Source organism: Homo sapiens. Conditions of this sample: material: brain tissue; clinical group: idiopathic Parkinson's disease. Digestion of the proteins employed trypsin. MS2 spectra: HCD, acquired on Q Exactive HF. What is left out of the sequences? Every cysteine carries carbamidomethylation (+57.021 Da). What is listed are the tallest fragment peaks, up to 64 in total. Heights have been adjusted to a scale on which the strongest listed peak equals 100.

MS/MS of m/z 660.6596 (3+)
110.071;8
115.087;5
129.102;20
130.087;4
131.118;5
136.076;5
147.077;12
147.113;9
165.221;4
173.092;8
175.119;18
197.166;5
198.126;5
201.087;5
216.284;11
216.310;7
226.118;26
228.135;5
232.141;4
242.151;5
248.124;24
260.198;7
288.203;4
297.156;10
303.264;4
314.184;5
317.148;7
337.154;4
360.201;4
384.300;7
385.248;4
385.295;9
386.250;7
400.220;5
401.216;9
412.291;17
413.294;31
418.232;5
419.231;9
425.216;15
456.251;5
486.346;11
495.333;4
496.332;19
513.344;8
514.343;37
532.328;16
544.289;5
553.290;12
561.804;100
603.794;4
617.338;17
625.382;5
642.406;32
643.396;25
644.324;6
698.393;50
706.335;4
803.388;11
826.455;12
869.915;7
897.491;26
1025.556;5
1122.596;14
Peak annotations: immonium H at 110.07, y1-H2O at 129.10, y1-NH3 at 130.09, y1 at 147.11, b2 at 242.15, y2 at 260.20, y7-NH3++ at 419.23, y13-H2O++ at 803.39, y14++ at 869.92
Assignment: LQDKQEHCSQLESHLK - 0.60